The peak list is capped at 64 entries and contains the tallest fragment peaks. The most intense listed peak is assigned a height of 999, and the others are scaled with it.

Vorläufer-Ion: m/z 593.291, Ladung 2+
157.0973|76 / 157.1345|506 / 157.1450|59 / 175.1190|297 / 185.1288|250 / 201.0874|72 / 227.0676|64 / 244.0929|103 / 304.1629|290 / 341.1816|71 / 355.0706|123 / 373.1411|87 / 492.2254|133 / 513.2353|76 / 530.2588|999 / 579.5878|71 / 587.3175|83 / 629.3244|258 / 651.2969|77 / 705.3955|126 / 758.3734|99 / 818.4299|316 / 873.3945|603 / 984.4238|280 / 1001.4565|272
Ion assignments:
mz,ion
530.2588,y4
873.3945,y7
157.1345,a2
175.1190,y1
304.1629,y2
984.4238,y8-NH3
1001.4565,y8
629.3244,y5
185.1288,b2
492.2254,y8-H2O 2+
244.0929,QD internal
758.3734,y6
513.2353,y4-NH3
Leading candidate: ALQDEVPEER
Probability: 0.99
Other candidates: none
Monoisotopic mass: 1184.5673 Da
Explained intensity: 77%
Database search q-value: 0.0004
Precursor neutral mass: 1184.567 Da
Order not fixed by the main ion series: A1-L2, P7-E8

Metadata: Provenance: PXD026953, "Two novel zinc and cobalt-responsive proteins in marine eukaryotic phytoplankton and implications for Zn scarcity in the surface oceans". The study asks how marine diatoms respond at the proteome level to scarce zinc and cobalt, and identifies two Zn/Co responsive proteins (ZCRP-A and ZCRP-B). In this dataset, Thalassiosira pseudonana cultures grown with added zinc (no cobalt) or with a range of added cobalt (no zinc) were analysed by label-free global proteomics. Cleavage enzyme: trypsin. MS/MS acquired on Q Exactive.